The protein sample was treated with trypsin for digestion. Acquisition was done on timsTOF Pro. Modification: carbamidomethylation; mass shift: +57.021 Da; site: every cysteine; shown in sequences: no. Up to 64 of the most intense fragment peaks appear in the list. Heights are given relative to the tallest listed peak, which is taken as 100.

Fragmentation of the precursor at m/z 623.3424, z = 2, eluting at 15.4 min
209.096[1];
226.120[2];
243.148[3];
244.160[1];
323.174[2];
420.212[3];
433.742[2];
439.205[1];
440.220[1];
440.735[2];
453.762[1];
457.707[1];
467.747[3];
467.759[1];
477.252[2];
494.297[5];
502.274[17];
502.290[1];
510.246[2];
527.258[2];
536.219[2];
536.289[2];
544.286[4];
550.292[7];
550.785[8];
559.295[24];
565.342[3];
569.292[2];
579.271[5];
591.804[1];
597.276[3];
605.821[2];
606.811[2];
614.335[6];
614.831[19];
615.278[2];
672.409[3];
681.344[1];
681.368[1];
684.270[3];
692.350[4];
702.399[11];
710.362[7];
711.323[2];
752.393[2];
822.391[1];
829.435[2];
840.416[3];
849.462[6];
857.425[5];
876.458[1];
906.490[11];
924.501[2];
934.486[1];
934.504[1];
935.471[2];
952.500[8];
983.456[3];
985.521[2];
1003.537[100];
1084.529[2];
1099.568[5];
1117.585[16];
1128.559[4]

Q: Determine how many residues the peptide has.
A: A total of 11 residues.

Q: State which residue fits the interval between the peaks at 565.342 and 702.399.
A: For a gap of 137.057, the match is histidine (H), with residue mass 137.059.

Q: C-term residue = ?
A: K = lysine.

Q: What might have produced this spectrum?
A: KNPGFHASLFK
Assignment confidence: very high, 99%

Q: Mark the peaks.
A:
b2-NH3 226.12
b2 243.15
b3-NH3 323.17
b8++ 420.21
b9-H2O++ 467.75
y4 494.30
y9++ 502.27
int(PGFHA) 510.25
b5-NH3 527.26
b5 544.29
b10++ 550.29
y10-NH3++ 550.79
y10++ 559.30
y5 565.34
p-H2O++ 614.34
p-NH3++ 614.83
b6 681.34
y6 702.40
b7 752.39
b8-NH3 822.39
y7 849.46
y8 906.49
b9-H2O 934.49
b9-NH3 935.47
b9 952.50
y9-H2O 985.52
y9 1003.54
b10 1099.57
y10 1117.59

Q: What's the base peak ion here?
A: At m/z 1003.537: y9, corresponding to the last 9 residues (PGFHASLFK), charge 1+.

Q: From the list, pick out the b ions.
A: b2, b5, b6, b7, b8, b9 and b10.

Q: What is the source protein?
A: Flocculation protein FLO10 (BOH78_1207, A0A1V2LS79, Pichia kudriavzevii), residues 353 to 363; it is shared, with other genes numbering 2.